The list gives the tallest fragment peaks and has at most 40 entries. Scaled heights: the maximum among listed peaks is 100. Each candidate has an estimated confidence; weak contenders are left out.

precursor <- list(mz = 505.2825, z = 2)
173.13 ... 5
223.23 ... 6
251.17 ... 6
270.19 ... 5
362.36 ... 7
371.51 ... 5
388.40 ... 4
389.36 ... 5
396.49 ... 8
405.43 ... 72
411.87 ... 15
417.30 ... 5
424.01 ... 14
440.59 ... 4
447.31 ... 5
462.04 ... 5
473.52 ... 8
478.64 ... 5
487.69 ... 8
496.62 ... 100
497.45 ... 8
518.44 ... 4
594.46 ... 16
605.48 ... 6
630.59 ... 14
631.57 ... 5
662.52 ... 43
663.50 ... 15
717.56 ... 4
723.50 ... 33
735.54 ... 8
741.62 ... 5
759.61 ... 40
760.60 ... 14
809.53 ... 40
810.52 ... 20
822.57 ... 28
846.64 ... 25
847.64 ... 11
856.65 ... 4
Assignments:
- y3 +LKK, 388.40
- y5 +EL, 630.59
- y6 +E, 759.61
- y7 +S, 846.64
- y7++, 424.01
- b2 +YS, 251.17
- b6, 735.54
- y6-H2O, 741.62
- b3-H2O, 362.36
- b6-H2O, 717.56
- a2, 223.23
- parent-H2O++, 496.62
- y5 iso1, 631.57
- y6 iso1, 760.60
- y7 iso1, 847.64
Peptide: YSEELLKK 99%
Modifications: none | Formula: C46H76N10O15 | Precursor error: +1.3 ppm | Explained intensity: 42% | Bonds covered: 5 of 7 | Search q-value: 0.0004 | Source protein: NADP-dependent oxidoreductase domain-containing protein (SELMODRAFT_270369, D8QWD5) | Organism: Selaginella moellendorffii

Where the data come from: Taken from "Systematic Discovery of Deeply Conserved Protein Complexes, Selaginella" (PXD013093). The specimen is from Selaginella moellendorffii. Sample conditions: run type: fraction series; material: green tissue; extract: native protein extract, size exclusion chromatography; fraction: SEC fraction 26. Protease for the digest: trypsin. Spectra were acquired on Orbitrap Fusion Lumos. Fragments were measured at unit resolution, so match them within 0.5 m/z.